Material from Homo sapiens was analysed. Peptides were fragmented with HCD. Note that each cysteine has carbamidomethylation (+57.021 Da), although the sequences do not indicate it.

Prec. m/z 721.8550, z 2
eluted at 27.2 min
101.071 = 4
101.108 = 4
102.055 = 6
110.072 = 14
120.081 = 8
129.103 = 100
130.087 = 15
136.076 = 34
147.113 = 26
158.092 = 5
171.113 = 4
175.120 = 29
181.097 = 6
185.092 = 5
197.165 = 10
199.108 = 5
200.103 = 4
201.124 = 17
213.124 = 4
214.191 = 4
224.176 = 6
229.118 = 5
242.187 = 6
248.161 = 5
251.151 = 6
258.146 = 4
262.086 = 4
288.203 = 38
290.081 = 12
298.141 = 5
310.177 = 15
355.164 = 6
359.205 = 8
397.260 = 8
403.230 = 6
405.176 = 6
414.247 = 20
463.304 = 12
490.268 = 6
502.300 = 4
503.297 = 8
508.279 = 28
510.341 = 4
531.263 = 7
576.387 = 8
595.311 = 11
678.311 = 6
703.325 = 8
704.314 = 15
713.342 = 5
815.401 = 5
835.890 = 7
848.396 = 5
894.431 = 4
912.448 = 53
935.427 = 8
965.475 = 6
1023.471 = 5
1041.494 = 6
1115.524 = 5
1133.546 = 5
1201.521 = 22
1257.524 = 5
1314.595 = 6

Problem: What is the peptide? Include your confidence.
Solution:
- KICEPGYSPTYK (99%)

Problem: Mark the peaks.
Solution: 101.108 [a1], 102.055 [Imm-E], 129.103 [y1-H2O], 130.087 [y1-NH3], 136.076 [Imm-Y], 147.113 [y1], 214.191 [a2], 224.176 [b2-H2O], 242.187 [b2], 310.177 [y2], 405.176 [internal PGYS], 490.268 [y4-H2O], 508.279 [y4], 531.263 [b4], 595.311 [y5], 713.342 [p-NH3²⁺], 815.401 [y7], 848.396 [b7], 894.431 [y8-H2O], 912.448 [y8], 935.427 [b8], 1023.471 [y9-H2O], 1041.494 [y9], 1115.524 [b10-H2O], 1133.546 [b10], 1201.521 [y10], 1314.595 [y11]

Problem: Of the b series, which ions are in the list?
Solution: b2, b4, b7, b8 and b10.

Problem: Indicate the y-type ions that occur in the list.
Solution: y1, y2, y4, y5, y7, y8, y9, y10 and y11.